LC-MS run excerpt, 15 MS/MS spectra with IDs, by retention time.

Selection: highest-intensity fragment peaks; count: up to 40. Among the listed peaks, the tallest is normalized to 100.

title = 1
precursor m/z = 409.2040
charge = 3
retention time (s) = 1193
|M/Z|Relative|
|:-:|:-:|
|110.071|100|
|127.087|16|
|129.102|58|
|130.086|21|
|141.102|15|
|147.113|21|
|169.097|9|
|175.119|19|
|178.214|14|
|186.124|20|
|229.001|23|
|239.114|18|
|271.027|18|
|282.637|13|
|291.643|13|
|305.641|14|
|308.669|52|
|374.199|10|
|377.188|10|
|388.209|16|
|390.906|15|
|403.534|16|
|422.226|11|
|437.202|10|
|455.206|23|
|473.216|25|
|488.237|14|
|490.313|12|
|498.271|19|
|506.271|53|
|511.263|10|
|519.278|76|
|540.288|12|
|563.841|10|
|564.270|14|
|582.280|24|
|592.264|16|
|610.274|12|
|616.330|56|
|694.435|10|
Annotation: 147.113 = y1 +K | 422.226 = y4 +SST | 519.278 = y5 +P | 616.330 = y6 +P | 308.669 = y6^2 | 239.114 = b2 +HT | 473.216 = b4 +FS | 610.274 = b5 +H | 305.641 = b5^2 | 129.102 = y1-H2O | 130.086 = y1-NH3 | 455.206 = b4-H2O | 592.264 = b5-H2O | 437.202 = b8-H2O^2 | 582.280 = a5 | 110.071 = immonium H
Interpretation: HTFSHPPSSTK [confident]
Mods: none
Mass error: +1.2 ppm
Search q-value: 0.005
Measured neutral mass: 1224.590 Da

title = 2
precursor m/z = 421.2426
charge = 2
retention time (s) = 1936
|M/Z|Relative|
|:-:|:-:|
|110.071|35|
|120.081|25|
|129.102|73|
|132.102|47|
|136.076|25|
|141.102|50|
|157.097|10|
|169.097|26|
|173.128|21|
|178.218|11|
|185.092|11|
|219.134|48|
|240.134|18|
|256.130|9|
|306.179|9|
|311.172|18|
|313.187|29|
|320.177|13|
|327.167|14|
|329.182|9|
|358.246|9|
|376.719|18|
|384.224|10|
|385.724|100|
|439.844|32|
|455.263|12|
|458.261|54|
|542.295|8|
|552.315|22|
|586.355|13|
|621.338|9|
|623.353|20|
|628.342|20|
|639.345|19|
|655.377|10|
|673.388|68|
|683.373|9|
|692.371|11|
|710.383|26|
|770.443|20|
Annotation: 132.102 = y1 +I | 219.134 = y2 +S | 458.261 = y5 +PAA | 586.355 = y6 +K | 673.388 = y7 +S | 770.443 = y8 +P | 385.724 = y8^2 | 169.097 = b2 +AP | 256.130 = b3 +S | 384.224 = b4 +K | 552.315 = b6 +PA | 623.353 = b7 +A | 710.383 = b8 +S | 655.377 = y7-H2O | 376.719 = y8-H2O^2 | 692.371 = b8-H2O | 141.102 = a2 | 157.097 = internal PS-CO | 185.092 = internal PS | 240.134 = internal PAA | 313.187 = internal PSK | 327.167 = internal PAAS
Interpretation: APSKPAASI [confident]
Mods: none
Mass error: +0.2 ppm
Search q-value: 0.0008
Measured neutral mass: 840.471 Da

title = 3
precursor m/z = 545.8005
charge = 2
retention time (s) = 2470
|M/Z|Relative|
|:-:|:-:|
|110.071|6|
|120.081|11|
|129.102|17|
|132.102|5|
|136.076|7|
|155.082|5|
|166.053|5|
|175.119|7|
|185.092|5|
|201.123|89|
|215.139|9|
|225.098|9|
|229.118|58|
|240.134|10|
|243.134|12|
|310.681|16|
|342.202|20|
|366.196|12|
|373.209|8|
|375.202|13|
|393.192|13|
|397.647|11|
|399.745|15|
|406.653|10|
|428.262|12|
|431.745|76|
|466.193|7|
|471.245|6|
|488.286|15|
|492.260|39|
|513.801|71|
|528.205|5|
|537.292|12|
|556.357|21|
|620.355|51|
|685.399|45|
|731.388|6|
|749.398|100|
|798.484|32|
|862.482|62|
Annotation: 175.119 = y1 +R | 393.192 = y3 +M[+15.9949]A | 492.260 = y4 +V | 620.355 = y5 +K | 310.681 = y5^2 | 749.398 = y6 +E | 375.202 = y6^2 | 862.482 = y7 +I | 431.745 = y7^2 | 488.286 = y8^2 +I | 229.118 = b2 +DI | 342.202 = b3 +I | 471.245 = b4 +E | 428.262 = y4-CH4SO | 556.357 = y5-CH4SO | 685.399 = y6-CH4SO | 731.388 = y6-H2O | 366.196 = y6-H2O^2 | 798.484 = y7-CH4SO | 399.745 = y7-CH4SO^2 | 201.123 = a2 | 513.801 = precursor-CH4SO^2 | 537.292 = precursor-NH3^2 | 215.139 = internal IE-CO | 243.134 = internal IE
Interpretation: DIIEKVM[+15.9949]AR [confident]
Mods: oxidation on M7
Mass error: +1.1 ppm
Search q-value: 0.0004
Measured neutral mass: 1089.586 Da

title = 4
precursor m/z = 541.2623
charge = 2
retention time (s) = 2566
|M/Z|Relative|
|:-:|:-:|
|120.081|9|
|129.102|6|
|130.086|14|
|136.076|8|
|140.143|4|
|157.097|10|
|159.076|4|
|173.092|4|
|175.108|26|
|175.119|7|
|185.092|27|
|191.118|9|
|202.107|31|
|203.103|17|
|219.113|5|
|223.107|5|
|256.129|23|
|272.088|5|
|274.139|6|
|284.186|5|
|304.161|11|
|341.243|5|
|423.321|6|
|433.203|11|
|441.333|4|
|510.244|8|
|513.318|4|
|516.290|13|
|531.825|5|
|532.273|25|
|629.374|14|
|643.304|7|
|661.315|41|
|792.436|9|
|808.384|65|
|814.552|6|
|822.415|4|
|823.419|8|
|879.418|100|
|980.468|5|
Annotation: 175.119 = y1 +R | 304.161 = y2 +E | 433.203 = y3 +E | 532.273 = y4 +V | 661.315 = y5 +E | 808.384 = y6 +F | 879.418 = y7 +A | 980.468 = y8 +T | 203.103 = b2 +TT | 274.139 = b3 +A | 643.304 = y5-H2O | 185.092 = b2-H2O | 256.129 = b3-H2O | 175.108 = a2 | 173.092 = internal TA | 191.118 = internal AF-CO | 219.113 = internal AF | 120.081 = immonium F
Interpretation: TTAFEVEER [confident]
Mods: none
Mass error: +1.2 ppm
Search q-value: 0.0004
Measured neutral mass: 1080.510 Da

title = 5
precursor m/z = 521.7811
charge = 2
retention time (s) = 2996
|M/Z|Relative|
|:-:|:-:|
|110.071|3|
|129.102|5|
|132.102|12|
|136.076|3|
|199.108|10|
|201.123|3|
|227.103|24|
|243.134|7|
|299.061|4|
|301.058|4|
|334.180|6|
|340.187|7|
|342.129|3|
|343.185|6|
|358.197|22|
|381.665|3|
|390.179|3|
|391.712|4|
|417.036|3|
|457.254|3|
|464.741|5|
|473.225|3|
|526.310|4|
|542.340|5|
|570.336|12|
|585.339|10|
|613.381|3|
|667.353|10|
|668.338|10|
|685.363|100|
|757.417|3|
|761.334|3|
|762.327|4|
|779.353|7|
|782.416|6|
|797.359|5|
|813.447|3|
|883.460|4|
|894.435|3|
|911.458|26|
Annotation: 132.102 = y1 +L | 358.197 = y3 +PE | 473.225 = y4 +D | 457.254 = b4 | 570.336 = b5 +I | 685.363 = b6 +D | 343.185 = b6^2 | 782.416 = b7 +P | 391.712 = b7^2 | 911.458 = b8 +E | 243.134 = y2-H2O | 340.187 = y3-H2O | 667.353 = b6-H2O | 668.338 = b6-NH3 | 334.180 = b6-H2O^2 | 894.435 = b8-NH3 | 542.340 = a5 | 883.460 = a8 | 199.108 = internal PE-CO | 227.103 = internal PE | 342.129 = internal DPE
Interpretation: QRATIDPEL [confident]
Mods: none
Mass error: +2.1 ppm
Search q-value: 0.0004
Measured neutral mass: 1041.548 Da

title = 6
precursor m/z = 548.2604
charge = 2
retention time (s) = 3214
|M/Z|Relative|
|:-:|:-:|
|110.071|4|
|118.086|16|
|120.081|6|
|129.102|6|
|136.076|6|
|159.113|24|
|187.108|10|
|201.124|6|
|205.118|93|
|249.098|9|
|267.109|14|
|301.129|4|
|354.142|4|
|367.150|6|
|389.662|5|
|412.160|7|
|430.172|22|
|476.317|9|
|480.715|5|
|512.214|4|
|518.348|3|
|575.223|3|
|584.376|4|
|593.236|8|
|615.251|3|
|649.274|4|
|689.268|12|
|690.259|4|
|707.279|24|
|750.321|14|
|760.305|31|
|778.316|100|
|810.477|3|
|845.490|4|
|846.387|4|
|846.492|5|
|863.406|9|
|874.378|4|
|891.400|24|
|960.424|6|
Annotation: 118.086 = y1 +V | 205.118 = y2 +S | 267.109 = b2 +EH | 430.172 = b3 +Y | 593.236 = b4 +Y | 707.279 = b5 +N | 354.142 = b5^2 | 778.316 = b6 +A | 389.662 = b6^2 | 891.400 = b7 +I | 187.108 = y2-H2O | 249.098 = b2-H2O | 412.160 = b3-H2O | 575.223 = b4-H2O | 689.268 = b5-H2O | 690.259 = b5-NH3 | 760.305 = b6-H2O | 874.378 = b7-NH3 | 960.424 = b8-H2O | 480.715 = b8-H2O^2 | 750.321 = a6 | 863.406 = a7 | 201.124 = internal IS | 301.129 = internal HY | 512.214 = internal YYNA | 110.071 = immonium H | 136.076 = immonium Y
Interpretation: EHYYNAISV [confident]
Mods: none
Mass error: +2.7 ppm
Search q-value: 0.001
Measured neutral mass: 1094.506 Da

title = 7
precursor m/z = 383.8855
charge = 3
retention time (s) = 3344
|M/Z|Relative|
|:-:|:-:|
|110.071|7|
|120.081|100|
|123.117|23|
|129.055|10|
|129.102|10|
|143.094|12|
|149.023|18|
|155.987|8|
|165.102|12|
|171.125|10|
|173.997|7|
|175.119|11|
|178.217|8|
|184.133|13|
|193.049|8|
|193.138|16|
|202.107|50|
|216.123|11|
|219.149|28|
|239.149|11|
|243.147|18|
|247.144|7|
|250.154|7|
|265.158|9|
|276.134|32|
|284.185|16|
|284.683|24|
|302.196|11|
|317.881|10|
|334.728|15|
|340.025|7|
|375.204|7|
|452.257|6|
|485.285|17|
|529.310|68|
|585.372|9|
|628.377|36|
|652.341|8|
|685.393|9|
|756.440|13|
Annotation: 175.119 = y1 +R | 529.310 = y4 +PKE | 265.158 = y4^2 | 628.377 = y5 +V | 756.440 = y6 +Q | 452.257 = y7^2 +F | 247.144 = b2 +FV | 219.149 = a2 | 375.204 = internal VFQ | 120.081 = immonium F
Interpretation: FVFQVPKER [confident]
Mods: none
Mass error: +0.4 ppm
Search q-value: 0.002
Measured neutral mass: 1148.635 Da

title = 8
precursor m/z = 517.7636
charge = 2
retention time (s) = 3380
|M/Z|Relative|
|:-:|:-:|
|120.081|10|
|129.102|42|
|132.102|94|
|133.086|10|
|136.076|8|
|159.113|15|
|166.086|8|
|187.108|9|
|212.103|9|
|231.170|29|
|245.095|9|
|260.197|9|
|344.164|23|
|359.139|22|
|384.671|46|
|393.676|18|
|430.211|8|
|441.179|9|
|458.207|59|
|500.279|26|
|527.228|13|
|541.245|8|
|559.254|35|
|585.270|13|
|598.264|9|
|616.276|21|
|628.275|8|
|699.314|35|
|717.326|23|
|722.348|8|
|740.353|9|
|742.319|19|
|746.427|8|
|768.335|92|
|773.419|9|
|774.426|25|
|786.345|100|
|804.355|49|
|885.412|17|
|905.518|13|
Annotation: 132.102 = y1 +L | 231.170 = y2 +V | 212.103 = b2 +NP | 359.139 = b3 +M[+15.9949] | 458.207 = b4 +V | 559.254 = b5 +T | 616.276 = b6 +G | 717.326 = b7 +T | 804.355 = b8 +S | 441.179 = b4-NH3 | 541.245 = b5-H2O | 598.264 = b6-H2O | 699.314 = b7-H2O | 740.353 = b8-CH4SO | 786.345 = b8-H2O | 885.412 = b9-H2O | 430.211 = a4 | 159.113 = internal SV-CO | 187.108 = internal SV | 245.095 = internal PM[+15.9949] | 344.164 = internal PM[+15.9949]V
Interpretation: NPM[+15.9949]VTGTSVL [fairly confident]
Mods: oxidation on M3
Mass error: +1.2 ppm
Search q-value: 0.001
Measured neutral mass: 1033.513 Da

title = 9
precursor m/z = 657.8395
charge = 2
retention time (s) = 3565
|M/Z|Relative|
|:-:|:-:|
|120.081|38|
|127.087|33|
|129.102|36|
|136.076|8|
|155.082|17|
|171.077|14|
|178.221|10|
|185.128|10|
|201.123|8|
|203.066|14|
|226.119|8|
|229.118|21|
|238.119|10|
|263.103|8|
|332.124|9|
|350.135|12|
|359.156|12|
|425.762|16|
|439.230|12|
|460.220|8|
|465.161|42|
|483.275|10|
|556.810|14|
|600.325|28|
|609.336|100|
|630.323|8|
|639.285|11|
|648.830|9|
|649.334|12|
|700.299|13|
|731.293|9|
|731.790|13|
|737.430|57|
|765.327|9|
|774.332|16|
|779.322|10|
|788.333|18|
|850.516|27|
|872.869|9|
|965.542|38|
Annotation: 439.230 = y3 +YTR | 609.336 = y5 +GI | 737.430 = y6 +K | 850.516 = y7 +L | 425.762 = y7^2 | 965.542 = y8 +D | 483.275 = y8^2 | 556.810 = y9^2 +F | 600.325 = y10^2 +S | 203.066 = b2 +DS | 350.135 = b3 +F | 465.161 = b4 +D | 332.124 = b3-H2O | 648.830 = precursor-H2O^2 | 201.123 = internal DL-CO | 229.118 = internal DL | 263.103 = internal FD | 120.081 = immonium F | 136.076 = immonium Y | 649.334 = precursor-H2O^2 M+1
Interpretation: DSFDLKGIYTR [confident]
Mods: none
Mass error: +2.2 ppm
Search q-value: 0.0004
Measured neutral mass: 1313.664 Da

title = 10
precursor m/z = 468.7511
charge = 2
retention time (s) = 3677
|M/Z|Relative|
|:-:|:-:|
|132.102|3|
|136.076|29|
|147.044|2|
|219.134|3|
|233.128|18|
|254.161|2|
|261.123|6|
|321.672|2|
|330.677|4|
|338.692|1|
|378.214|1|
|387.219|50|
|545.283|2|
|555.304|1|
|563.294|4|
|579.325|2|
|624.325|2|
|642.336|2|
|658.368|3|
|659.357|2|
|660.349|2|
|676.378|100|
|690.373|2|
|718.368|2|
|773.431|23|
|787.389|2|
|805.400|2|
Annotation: 132.102 = y1 +L | 219.134 = y2 +S | 579.325 = y5 +RGF | 676.378 = y6 +P | 338.692 = y6^2 | 773.431 = y7 +P | 387.219 = y7^2 | 261.123 = b2 +YP | 718.368 = b6 | 805.400 = b7 +S | 658.368 = y6-H2O | 659.357 = y6-NH3 | 378.214 = y7-H2O^2 | 787.389 = b7-H2O | 233.128 = a2 | 690.373 = a6 | 254.161 = internal PR | 545.283 = internal PRGFS | 555.304 = internal PPRGF | 642.336 = internal PPRGFS | 136.076 = immonium Y
Interpretation: YPPRGFSL [confident]
Mods: none
Mass error: +1.2 ppm
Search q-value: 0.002
Measured neutral mass: 935.488 Da

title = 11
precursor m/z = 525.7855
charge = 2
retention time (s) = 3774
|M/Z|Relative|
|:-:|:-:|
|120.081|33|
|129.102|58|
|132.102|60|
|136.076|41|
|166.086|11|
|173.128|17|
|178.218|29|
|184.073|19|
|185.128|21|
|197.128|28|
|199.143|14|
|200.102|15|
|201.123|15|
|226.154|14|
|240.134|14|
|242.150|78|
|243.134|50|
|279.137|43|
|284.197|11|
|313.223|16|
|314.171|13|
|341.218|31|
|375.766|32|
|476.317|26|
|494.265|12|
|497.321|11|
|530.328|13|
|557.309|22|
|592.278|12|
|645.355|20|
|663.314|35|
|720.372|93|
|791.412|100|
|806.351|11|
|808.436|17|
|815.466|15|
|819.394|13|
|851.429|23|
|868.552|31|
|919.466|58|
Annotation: 132.102 = y1 +L | 494.265 = y4 +YAQ | 226.154 = b2 +KP | 557.309 = b5 +PFS | 720.372 = b6 +Y | 791.412 = b7 +A | 919.466 = b8 +Q | 242.150 = y2-H2O | 243.134 = y2-NH3 | 314.171 = y3-NH3 | 200.102 = internal AQ | 592.278 = internal PPFSY | 663.314 = internal PPFSYA | 120.081 = immonium F | 136.076 = immonium Y
Interpretation: KPPFSYAQL [confident]
Mods: none
Mass error: +1.8 ppm
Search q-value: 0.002
Measured neutral mass: 1049.556 Da

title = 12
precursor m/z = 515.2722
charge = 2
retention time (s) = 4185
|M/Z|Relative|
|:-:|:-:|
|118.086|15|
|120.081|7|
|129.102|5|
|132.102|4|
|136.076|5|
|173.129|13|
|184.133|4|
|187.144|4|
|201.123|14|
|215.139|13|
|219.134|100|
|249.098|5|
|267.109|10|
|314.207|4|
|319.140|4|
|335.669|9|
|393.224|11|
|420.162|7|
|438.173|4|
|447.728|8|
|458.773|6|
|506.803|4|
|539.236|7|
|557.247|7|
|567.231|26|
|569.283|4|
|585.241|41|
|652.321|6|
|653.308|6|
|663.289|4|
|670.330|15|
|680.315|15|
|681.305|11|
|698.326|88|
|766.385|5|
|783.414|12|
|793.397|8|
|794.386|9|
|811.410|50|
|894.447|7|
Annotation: 118.086 = y1 +V | 219.134 = y2 +T | 267.109 = b2 +EH | 438.173 = b4 +GN | 585.241 = b5 +F | 698.326 = b6 +L | 811.410 = b7 +I | 201.123 = y2-H2O | 314.207 = y3-H2O | 249.098 = b2-H2O | 420.162 = b4-H2O | 567.231 = b5-H2O | 680.315 = b6-H2O | 681.305 = b6-NH3 | 793.397 = b7-H2O | 794.386 = b7-NH3 | 894.447 = b8-H2O | 447.728 = b8-H2O^2 | 557.247 = a5 | 670.330 = a6 | 783.414 = a7 | 187.144 = internal IT-CO | 215.139 = internal IT | 319.140 = internal GNF | 120.081 = immonium F
Interpretation: EHGNFLITV [confident]
Mods: none
Mass error: +0.7 ppm
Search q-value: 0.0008
Measured neutral mass: 1028.530 Da

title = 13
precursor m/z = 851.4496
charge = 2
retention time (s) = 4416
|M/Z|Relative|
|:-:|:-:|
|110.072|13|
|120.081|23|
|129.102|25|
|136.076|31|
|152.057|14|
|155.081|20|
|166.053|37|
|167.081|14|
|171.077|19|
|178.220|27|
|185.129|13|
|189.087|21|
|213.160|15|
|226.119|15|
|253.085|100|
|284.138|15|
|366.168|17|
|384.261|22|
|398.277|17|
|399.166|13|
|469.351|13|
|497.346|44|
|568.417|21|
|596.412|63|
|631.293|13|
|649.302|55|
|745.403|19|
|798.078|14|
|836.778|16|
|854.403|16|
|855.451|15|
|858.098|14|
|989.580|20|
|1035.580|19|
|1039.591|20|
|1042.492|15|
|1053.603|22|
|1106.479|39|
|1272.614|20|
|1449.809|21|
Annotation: 166.053 = y1 +M[+15.9949] | 253.085 = y2 +S | 366.168 = y3 +L | 649.302 = y5 +PW | 1106.479 = y10 | 398.277 = b4 | 497.346 = b5 +V | 596.412 = b6 +V | 1053.603 = b11 | 1449.809 = b14 +PWL | 189.087 = y2-CH4SO | 631.293 = y5-H2O | 1035.580 = b11-H2O | 469.351 = a5 | 568.417 = a6 | 213.160 = internal VL | 284.138 = internal PW
Interpretation: GKVLVVPTDGSPWLSM[+15.9949] [fairly confident]
Mods: oxidation on M16
Mass error: +2.3 ppm
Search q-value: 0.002
Measured neutral mass: 1700.885 Da

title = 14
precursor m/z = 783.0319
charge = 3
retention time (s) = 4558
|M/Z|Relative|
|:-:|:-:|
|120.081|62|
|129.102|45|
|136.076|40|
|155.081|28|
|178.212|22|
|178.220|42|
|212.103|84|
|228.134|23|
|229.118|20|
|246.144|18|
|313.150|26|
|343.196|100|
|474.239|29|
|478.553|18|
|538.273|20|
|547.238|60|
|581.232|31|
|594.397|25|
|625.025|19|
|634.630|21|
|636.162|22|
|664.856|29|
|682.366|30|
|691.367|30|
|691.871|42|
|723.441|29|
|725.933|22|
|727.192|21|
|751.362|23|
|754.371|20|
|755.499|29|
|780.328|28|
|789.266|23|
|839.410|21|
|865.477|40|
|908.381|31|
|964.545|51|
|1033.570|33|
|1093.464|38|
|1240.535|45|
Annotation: 246.144 = y2 +NL | 343.196 = y3 +P | 581.232 = b5 | 780.328 = b7 +AQ | 908.381 = b8 +Q | 1093.464 = b10 +NA | 547.238 = b10^2 | 1240.535 = b11 +F | 228.134 = y2-H2O | 229.118 = y2-NH3 | 474.239 = internal VLNM[+15.9949] | 120.081 = immonium F | 136.076 = immonium Y
Interpretation: AQHDEAQQNAFYQVLNM[+15.9949]PNL [fairly confident]
Mods: oxidation on M17
Mass error: +1.7 ppm
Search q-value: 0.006
Measured neutral mass: 2346.074 Da

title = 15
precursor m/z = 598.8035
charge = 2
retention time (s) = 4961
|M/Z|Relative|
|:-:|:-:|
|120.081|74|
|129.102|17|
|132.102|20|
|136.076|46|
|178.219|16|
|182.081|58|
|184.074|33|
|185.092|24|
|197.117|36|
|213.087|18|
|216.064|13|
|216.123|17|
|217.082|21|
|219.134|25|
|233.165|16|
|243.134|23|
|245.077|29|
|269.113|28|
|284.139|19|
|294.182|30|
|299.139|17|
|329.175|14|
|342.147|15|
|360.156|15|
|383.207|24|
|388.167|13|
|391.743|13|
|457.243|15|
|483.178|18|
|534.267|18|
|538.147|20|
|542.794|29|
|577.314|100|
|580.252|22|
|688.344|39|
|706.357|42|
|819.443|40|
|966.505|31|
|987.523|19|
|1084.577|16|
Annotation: 294.182 = y2 +FK | 577.314 = y4 +PW | 706.357 = y5 +E | 819.443 = y6 +L | 966.505 = y7 +F | 129.102 = y1-H2O | 688.344 = y5-H2O | 213.087 = b2-H2O | 360.156 = b3-H2O | 120.081 = immonium F
Interpretation: ETFLEPWFK [confident]
Mods: none
Mass error: +0.9 ppm
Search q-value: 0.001
Measured neutral mass: 1195.592 Da

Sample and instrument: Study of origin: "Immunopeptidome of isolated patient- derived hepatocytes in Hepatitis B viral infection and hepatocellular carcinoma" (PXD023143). Sample origin: Homo sapiens. Sample conditions: extract: HLA-I bound peptides (immunoprecipitation). Note that the peptides were measured with no protease digestion. Spectra were recorded on Orbitrap Fusion Lumos using HCD fragmentation.